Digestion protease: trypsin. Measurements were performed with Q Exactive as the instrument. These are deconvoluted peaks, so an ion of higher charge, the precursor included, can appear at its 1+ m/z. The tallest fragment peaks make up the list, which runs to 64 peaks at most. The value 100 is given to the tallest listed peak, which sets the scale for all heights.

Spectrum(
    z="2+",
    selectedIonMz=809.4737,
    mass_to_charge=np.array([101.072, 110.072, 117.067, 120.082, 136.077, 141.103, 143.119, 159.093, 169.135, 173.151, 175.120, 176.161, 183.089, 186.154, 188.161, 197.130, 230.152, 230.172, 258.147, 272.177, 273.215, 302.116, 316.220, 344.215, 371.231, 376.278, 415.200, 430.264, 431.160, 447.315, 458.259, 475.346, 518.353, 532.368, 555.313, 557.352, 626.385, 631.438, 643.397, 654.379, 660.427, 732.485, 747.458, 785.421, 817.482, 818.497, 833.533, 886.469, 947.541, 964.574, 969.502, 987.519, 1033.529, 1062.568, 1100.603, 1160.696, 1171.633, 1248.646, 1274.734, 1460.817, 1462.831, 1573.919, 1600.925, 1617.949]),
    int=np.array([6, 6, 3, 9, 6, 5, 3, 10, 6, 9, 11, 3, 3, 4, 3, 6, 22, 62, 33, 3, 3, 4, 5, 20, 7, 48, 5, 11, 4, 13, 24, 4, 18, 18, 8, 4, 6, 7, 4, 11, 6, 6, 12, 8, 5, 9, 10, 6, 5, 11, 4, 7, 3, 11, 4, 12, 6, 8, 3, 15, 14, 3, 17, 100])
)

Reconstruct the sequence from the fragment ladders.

The precursor ion (m/z 809.4737, charge 2+) has a neutral mass of 1616.933 Da.

y series read C-terminus first; origin at water plus a proton (19.018):
y1 376.278: +357.260 = K(+229.16)
y2 447.315: +71.037 = A
y3 518.353: +71.038 = A
y4 631.438: +113.085 = L/I
y5 732.485: +101.047 = T
y6 833.533: +101.048 = T
y7 964.574: +131.041 = M
y9 1160.696: +196.122 = a gap that may be P + V (this step gives no order)
y10 1274.734: +114.038 = N
Going from the last y ion to the whole peptide (MH+): 343.21 = N with the terminal +229.16

Reading from the N-terminal end, the b series starts at a proton (1.007):
b1 344.215: +343.208 = N with the terminal +229.16
b2 458.259: +114.044 = N
b3 555.313: +97.054 = P
b4 654.379: +99.066 = V
b5 785.421: +131.042 = M
b6 886.469: +101.048 = T
b7 987.519: +101.050 = T
b8 1100.603: +113.084 = L/I
b9 1171.633: +71.030 = A
Subtracting water and the last b ion from MH+: 428.30 = a gap that may be A + K(+229.16) (this step gives no order)

Matched to (tmt)-NNPVMTTIAAK(tmt), 1616.933 Da calc. Note that the steps do not separate L from I.

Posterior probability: 99%
Explained peaks:
| m/z | ion |
|---|---|
| 1617.949 | p |
| 230.172 | cleaved tag |
| 376.278 | y1 |
| 458.259 | b2 |
| 344.215 | b1 |
| 518.353 | y3 |
| 447.315 | y2 |
| 1160.696 | y9 |
| 430.264 | a2 |
| 654.379 | b4 |
| 964.574 | y7 |
| 833.533 | y6 |
| 785.421 | b5 |
| 555.313 | b3 |
| 631.438 | y4 |
| 987.519 | b7 |
| 732.485 | y5 |
| 626.385 | a4 |
| 1171.633 | b9 |
| 886.469 | b6 |
| 316.220 | a1 |
| 947.541 | y7-NH3 |
| 969.502 | b7-H2O |
| 1100.603 | b8 |
| 1274.734 | y10 |